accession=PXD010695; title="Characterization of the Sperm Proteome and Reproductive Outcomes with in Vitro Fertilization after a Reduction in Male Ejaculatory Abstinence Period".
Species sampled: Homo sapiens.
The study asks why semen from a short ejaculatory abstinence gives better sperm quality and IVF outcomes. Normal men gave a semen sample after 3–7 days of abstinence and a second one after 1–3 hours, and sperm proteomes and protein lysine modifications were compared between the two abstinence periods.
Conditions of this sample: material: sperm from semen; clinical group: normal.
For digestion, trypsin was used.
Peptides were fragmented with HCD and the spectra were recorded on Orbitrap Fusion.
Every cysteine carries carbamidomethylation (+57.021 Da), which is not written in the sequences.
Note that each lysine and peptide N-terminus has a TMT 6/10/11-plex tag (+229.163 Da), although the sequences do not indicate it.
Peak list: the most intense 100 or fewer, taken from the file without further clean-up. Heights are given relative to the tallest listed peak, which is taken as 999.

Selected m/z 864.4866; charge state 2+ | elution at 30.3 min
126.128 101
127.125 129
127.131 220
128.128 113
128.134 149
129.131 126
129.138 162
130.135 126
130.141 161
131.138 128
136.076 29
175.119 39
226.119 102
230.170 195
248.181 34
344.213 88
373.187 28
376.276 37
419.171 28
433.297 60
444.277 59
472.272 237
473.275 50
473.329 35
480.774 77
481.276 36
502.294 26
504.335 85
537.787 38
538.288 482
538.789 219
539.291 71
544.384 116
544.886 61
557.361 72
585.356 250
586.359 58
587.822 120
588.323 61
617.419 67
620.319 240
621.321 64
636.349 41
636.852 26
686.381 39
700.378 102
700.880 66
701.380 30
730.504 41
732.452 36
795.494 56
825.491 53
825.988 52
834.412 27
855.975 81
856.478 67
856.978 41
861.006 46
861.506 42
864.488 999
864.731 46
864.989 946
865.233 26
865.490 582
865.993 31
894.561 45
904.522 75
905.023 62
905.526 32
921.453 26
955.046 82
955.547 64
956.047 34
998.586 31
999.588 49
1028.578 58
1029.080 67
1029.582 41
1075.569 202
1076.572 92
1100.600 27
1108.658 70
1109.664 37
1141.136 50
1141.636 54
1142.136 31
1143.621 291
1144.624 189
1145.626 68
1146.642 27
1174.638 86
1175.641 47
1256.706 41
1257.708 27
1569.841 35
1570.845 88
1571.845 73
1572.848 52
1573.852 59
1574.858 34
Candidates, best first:
* NQLPLVVDAICTR: 99%
Formula: C72[13C]4H131N20[15N]O22S
Monoisotopic mass: 1726.9603 Da
Precursor mass error: -0.9 ppm
Matched intensity: 61%
Bond coverage: 7 of 12
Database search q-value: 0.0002
Source protein: Rabankyrin-5 (ANKFY1, Q9P2R3)
Position in protein: 665-677
Explained peaks:
reporter: 126.128
reporter: 127.125
reporter: 127.131
reporter: 128.128
reporter: 128.134
reporter: 129.131
reporter: 129.138
reporter: 130.135
reporter: 130.141
reporter: 131.138
y1: 175.119
whole tag: 230.170
b1: 344.213
y3-NH3: 419.171
a2: 444.277
b2: 472.272
b2 iso1: 473.275
a3: 557.361
b3: 585.356
b3 iso1: 586.359
y5: 620.319
y5 iso1: 621.321
b5: 795.494
y7: 834.412
p-NH3++: 855.975
p-NH3++ iso1: 856.478
p-NH3++ iso2: 856.978
p++: 864.488
p++ iso1: 864.989
p++ iso2: 865.490
p++ iso3: 865.993
b6: 894.561
b8: 1108.658
b8 iso1: 1109.664
y10: 1143.621
y10 iso1: 1144.624
y10 iso2: 1145.626
y11: 1256.706
y11 iso1: 1257.708
Likely co-fragmented peptide: EKEDDVPQFTSAGENFDKLLAGK, charge 4, m/z 864.48; its peaks: y1 376.276, y2 433.297, y3 504.335, y4 617.419, y5 730.504, b5 1075.569, b6 1174.638